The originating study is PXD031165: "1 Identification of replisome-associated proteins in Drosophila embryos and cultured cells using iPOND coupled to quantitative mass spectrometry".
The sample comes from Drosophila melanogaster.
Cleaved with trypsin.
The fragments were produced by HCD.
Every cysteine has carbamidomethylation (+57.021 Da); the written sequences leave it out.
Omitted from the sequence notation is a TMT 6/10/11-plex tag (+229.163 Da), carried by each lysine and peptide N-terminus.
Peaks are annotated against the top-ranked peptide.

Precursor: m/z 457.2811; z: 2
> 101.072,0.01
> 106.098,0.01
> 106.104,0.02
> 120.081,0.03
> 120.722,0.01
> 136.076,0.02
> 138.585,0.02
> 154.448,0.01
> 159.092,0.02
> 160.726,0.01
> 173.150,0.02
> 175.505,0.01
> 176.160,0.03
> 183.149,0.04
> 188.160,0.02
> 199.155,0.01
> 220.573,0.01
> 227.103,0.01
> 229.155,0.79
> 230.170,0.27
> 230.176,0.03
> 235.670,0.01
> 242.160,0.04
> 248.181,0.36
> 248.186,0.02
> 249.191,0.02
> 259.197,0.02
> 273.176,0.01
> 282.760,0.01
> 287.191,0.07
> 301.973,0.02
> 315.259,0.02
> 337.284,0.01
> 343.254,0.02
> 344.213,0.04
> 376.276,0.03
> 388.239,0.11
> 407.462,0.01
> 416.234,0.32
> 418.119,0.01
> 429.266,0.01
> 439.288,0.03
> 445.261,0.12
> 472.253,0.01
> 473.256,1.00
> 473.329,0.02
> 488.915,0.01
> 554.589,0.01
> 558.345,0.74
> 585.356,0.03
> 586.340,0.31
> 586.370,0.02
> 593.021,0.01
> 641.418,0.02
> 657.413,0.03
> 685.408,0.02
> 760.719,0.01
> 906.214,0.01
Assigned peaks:
* 229.155 = y2+ +PL
* 287.191 = b1+ +G
* 416.234 = b2+ +E
* 473.256 = b3+ +G
* 586.340 = b4+ +I
* 685.408 = b5+ +V
* 259.197 = a1+
* 388.239 = a2+
* 445.261 = a3+
* 558.345 = a4+
* 657.413 = a5+
* 230.170 = cleaved tag
Best hit: GEGIVPL (prob. 85%) / something else (prob. 15%)
Mass error: -0.7 ppm
Explained intensity: 76%
Cleavages seen: 5 of 6
Order not fixed by the main ion series: P6-L7